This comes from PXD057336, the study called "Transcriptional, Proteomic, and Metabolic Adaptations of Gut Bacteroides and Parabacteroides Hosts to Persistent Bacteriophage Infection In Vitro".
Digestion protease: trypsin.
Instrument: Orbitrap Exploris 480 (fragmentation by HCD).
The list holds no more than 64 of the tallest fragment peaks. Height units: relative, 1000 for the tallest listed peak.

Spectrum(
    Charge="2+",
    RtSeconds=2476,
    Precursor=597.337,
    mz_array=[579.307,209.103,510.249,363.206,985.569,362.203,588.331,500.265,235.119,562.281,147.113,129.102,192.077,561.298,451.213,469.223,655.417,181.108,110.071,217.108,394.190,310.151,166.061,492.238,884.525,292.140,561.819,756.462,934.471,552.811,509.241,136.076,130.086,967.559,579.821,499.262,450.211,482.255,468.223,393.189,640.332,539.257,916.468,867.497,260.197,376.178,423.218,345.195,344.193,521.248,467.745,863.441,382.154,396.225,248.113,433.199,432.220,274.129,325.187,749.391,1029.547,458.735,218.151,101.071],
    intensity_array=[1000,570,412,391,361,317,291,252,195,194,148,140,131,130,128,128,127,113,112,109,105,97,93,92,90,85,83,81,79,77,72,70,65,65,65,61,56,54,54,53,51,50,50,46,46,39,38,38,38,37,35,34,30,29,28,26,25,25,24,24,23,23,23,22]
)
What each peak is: 147.113 y1 +K, 260.197 y2 +I, 655.417 y6, 756.462 y7 +T, 884.525 y8 +Q, 985.569 y9 +T, 561.819 y10^2 +H, 209.103 b2 +AH, 310.151 b3 +T, 539.257 b5 +QT, 749.391 b7 +PL, 863.441 b8 +N, 432.220 b8^2, 934.471 b9 +A, 467.745 b9^2, 129.102 y1-H2O, 130.086 y1-NH3, 867.497 y8-NH3, 967.559 y9-H2O, 552.811 y10-H2O^2, 292.140 b3-H2O, 521.248 b5-H2O, 423.218 b8-H2O^2, 916.468 b9-H2O, 458.735 b9-H2O^2, 1029.547 b10-H2O, 181.108 a2, 588.331 p-H2O^2, 325.187 int. PLN, 396.225 int. PLNA, 468.223 int. HTQT, 101.071 imm(Q), 110.071 imm(H)
Potential peptides:
1) AHTQTPLNAIK, high, 99%
Mods: none
Theoretical neutral mass: 1192.6564 Da
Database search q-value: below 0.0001
Precursor neutral mass: 1192.659 Da
Order not fixed by the main ion series: P6-L7